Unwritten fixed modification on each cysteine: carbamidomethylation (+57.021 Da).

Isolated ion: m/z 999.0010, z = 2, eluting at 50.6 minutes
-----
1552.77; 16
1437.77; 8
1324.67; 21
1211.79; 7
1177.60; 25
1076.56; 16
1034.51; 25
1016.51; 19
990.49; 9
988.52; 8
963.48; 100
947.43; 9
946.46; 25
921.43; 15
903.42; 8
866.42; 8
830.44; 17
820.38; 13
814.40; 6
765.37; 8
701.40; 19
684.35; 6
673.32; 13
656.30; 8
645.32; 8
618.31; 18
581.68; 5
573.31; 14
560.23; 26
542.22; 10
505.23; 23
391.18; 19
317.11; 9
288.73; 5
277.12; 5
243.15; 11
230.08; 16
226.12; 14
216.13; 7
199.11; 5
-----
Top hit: NDSKDLFTIPTFLNKED (almost certain, 99%)
PTMs: none | Chemical formula: C89H137N21O31 | Precursor mass error: +4.3 ppm | Share of listed intensity explained: 83% | Bonds covered: 13 of 16 | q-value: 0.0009 | Species: Pseudoramibacter alactolyticus
Peak assignments:
ion	m/z
y8	963.48
b5	560.23
b9	1034.51
y10	1177.60
y8-NH3	946.46
y4	505.23
y11	1324.67
PTFLNK internal	701.40
b9-H2O	1016.51
y3	391.18
y5	618.31
y13	1552.77
y9	1076.56
b2	230.08
b8	921.43
b6	673.32
b7	820.38
NK internal	243.15
b5-H2O	542.22
precursor-NH3²⁺	990.49
b3	317.11
y12	1437.77
a6	645.32
b8-H2O	903.42
y7	866.42
y6	765.37
SK internal	216.13
PT internal	199.11

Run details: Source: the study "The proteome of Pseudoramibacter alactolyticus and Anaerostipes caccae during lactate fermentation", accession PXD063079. The study's record names Anaerostipes caccae and Pseudoramibacter alactolyticus. Experimental condition: material: cells; time: mid-exponential phase. The proteins had been digested by trypsin. Spectra were recorded on Q Exactive using HCD fragmentation.